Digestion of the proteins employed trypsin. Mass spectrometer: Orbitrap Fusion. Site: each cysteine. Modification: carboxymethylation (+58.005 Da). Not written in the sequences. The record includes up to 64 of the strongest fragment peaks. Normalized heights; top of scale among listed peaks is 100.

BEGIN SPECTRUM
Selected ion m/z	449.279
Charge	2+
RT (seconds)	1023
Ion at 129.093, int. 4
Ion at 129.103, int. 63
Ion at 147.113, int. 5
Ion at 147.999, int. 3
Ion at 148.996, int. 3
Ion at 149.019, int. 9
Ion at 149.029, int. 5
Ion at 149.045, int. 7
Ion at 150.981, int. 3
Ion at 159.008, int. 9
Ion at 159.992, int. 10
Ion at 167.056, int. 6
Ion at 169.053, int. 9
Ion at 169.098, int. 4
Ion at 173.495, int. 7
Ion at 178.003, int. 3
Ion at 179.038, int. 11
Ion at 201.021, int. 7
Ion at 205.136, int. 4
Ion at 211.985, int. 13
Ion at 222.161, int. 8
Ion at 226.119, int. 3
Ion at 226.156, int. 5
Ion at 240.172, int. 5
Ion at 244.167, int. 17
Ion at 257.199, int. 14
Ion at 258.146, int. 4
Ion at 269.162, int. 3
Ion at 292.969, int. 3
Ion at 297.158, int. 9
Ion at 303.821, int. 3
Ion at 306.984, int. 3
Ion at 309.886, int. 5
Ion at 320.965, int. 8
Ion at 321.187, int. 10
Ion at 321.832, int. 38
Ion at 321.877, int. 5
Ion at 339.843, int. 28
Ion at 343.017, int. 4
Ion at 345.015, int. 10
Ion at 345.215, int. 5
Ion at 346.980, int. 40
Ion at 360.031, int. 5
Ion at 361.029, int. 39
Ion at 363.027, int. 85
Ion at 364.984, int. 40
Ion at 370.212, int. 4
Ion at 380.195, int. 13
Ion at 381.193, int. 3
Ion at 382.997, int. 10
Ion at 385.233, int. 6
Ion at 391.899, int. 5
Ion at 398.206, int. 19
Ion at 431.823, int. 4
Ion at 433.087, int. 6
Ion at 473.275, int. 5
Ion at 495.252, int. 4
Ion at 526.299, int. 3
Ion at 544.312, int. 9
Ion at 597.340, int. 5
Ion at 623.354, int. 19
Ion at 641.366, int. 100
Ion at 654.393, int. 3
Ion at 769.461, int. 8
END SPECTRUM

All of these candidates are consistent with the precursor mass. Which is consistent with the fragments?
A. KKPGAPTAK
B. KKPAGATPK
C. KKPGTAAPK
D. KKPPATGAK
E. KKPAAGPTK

B, which is KKPAGATPK.

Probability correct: 99%
Peaks accounted for:
y(1)-H2O: 129.103
y(1): 147.113
PAG internal: 226.119
y(2)-H2O: 226.156
b(2)-NH3: 240.172
y(2): 244.167
b(2): 257.199
PAGA internal: 297.158
y(7)++: 321.187
y(3): 345.215
y(8)++: 385.233
PAGAT internal: 398.206
y(5): 473.275
y(6)-H2O: 526.299
y(6): 544.312
y(7)-H2O: 623.354
y(7): 641.366
b(7): 654.393
y(8): 769.461